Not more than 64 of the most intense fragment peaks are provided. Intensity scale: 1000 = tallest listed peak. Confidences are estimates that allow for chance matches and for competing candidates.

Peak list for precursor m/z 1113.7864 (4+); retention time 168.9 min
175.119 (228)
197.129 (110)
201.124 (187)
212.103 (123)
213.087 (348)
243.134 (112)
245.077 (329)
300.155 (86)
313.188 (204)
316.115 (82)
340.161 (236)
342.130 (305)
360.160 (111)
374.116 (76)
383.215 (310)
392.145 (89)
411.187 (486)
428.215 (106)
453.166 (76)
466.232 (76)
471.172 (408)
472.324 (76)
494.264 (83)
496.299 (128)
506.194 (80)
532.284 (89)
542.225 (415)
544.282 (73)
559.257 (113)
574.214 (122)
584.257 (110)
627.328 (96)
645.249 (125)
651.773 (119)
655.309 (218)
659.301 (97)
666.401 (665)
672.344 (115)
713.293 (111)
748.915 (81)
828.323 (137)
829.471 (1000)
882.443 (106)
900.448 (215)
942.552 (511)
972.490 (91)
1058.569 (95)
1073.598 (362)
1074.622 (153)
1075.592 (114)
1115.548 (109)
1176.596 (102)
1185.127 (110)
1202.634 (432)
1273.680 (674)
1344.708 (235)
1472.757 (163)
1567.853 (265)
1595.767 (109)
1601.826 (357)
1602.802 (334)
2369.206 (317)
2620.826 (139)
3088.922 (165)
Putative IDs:
  QALDMILDLEPDEELEDNPNQSDLIEQAAEMLYGLIHAR [90%]
Mods: none
Chemical formula: C191H303N49O69S2
Theoretical neutral mass: 4451.1149 Da
Error: +0.4 ppm
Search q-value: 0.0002
Observed mass: 4451.116 Da
Residues whose order the peaks leave open: Q1-L3, L7-D8, L9-N18, P19-I25, G34-L35, H37-A38
Identified fragments: 175.119 y1 | 212.103 internal NP | 213.087 internal PD | 243.134 internal LE | 245.077 internal DE | 300.155 internal ALD | 313.188 b3 | 340.161 internal PNQ | 342.130 internal EPD | 360.160 internal LDM | 383.215 y3 | 411.187 b4-17 | 428.215 b4 | 471.172 internal EPDE | 496.299 y4 | 542.225 b5-17 | 559.257 b5 | 584.257 internal PDEEL | 655.309 b6-17 | 666.401 y6 | 672.344 b6 | 829.471 y7 | 882.443 b8-18 | 900.448 b8 | 942.552 y8 | 1073.598 y9 | 1176.596 y21-17^2 | 1202.634 y10 | 1273.680 y11 | 1344.708 y12 | 1472.757 y13 | 1601.826 y14 | 2369.206 y21

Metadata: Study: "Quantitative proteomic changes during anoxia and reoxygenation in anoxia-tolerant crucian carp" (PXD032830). Tissue lysis, acetone precipitation, reduction and alkylation, trypsin digestion, ZipTip C18 cleanup; nano-LC on a 50 cm PepMap C18 column with a Q Exactive, data-dependent top-10 HCD, label-free quantification. Sample conditions: organism: Carassius carassius. Protein digestion was performed with trypsin. Acquisition instrument: Q Exactive.